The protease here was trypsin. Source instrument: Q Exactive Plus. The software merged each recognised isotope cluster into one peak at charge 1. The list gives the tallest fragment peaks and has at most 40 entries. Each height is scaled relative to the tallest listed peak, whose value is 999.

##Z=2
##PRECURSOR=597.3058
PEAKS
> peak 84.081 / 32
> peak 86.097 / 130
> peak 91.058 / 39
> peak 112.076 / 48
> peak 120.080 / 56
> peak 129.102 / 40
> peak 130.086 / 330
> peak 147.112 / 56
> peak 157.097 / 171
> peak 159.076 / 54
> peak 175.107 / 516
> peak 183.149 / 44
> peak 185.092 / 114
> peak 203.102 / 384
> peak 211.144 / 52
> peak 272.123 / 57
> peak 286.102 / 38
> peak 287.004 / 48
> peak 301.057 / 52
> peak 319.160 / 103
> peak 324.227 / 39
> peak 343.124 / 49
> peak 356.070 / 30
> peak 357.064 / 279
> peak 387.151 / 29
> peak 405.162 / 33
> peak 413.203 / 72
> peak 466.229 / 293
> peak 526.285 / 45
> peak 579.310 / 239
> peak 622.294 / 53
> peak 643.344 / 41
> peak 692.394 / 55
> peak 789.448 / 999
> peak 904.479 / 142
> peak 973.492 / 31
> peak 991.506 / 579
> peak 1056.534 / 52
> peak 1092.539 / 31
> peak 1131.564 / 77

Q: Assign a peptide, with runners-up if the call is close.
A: {"TTSDPIIFGDK": "99%"}

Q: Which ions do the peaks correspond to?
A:
mz,ion
84.081,Imm-K-NH3
86.097,Imm-L/I
120.080,Imm-F
129.102,y1-H2O
130.086,y1-NH3
147.112,y1
175.107,a2
183.149,internal PI-CO
185.092,b2-H2O
203.102,b2
211.144,internal PI
272.123,b3-H2O
319.160,y3
324.227,internal PII
387.151,b4-H2O
405.162,b4
413.203,internal SDPI
466.229,y4
579.310,y5
643.344,internal PIIFGD
692.394,y6
789.448,y7
904.479,y8
973.492,y9-H2O
991.506,y9